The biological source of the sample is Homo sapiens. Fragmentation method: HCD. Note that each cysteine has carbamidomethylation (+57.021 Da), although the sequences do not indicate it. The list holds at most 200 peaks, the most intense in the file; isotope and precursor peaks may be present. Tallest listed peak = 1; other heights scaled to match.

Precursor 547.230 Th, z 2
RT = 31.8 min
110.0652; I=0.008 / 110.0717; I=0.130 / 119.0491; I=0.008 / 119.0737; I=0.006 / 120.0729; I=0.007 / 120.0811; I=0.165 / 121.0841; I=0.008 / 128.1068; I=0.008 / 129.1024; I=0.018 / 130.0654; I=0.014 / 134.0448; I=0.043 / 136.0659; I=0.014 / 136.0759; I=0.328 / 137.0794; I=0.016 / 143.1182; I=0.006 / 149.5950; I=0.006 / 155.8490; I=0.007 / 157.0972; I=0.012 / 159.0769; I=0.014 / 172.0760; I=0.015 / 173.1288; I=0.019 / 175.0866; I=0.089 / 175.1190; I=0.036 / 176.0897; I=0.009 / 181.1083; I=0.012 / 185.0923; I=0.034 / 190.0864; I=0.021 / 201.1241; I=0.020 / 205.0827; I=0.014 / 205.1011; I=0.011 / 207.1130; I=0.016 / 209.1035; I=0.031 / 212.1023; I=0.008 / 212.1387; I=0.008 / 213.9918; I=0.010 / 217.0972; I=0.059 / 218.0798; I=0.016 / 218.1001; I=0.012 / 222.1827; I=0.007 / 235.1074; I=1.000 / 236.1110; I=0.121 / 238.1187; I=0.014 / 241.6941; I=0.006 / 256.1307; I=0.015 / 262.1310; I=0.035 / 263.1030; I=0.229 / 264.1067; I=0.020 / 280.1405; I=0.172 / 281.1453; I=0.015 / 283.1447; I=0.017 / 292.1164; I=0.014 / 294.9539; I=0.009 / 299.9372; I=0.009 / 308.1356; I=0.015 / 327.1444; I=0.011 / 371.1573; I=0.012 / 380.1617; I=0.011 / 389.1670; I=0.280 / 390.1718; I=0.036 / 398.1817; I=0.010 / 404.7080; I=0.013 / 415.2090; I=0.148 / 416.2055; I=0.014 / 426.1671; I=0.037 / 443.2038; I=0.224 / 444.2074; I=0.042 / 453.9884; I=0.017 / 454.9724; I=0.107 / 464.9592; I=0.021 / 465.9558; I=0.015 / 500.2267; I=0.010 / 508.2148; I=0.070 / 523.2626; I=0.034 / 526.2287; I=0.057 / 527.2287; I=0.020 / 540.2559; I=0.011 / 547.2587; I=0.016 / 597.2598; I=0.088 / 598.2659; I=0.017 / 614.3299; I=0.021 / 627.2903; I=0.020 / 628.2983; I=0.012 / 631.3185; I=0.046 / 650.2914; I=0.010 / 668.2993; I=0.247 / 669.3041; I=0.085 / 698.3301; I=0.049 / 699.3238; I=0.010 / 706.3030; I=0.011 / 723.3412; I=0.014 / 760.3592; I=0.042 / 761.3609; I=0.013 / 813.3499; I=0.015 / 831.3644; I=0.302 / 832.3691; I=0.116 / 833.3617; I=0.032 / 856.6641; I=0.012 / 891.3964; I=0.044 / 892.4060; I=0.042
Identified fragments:
ion	m/z
y1	134.04
y2	205.08
y3	292.12
y4	389.17
y5	526.23
y6	597.26
y7	668.30
y8	831.36
b2	263.10
b3	426.17
y4-H2O	371.16
y5-H2O	508.21
y7-H2O	650.29
y8-H2O	813.35
a2	235.11
internal PS-CO	157.10
internal SA	159.08
internal AH-CO	181.11
internal PS	185.09
internal AH	209.10
internal PSA-H2O	238.12
internal PSA	256.13
internal AAH	280.14
internal YAAH	443.20
imm H	110.07
imm F	120.08
imm Y	136.08
imm F isotope	121.08
imm Y isotope	137.08
a2 isotope	236.11
b2 isotope	264.11
internal AAH isotope	281.15
y4 isotope	390.17
internal YAAH isotope	444.21
y5 isotope	527.23
y6 isotope	598.27
y7 isotope	669.30
y8 isotope	832.37
Top hit: DFYAAHPSAD, probable, 90%
Modified residues: none
Calculated monoisotopic mass: 1092.4512 Da
Cleavages seen: 8 of 9
From protein: Polycomb complex protein BMI-1 (BMI1, P35226)
Protein's organism: Homo sapiens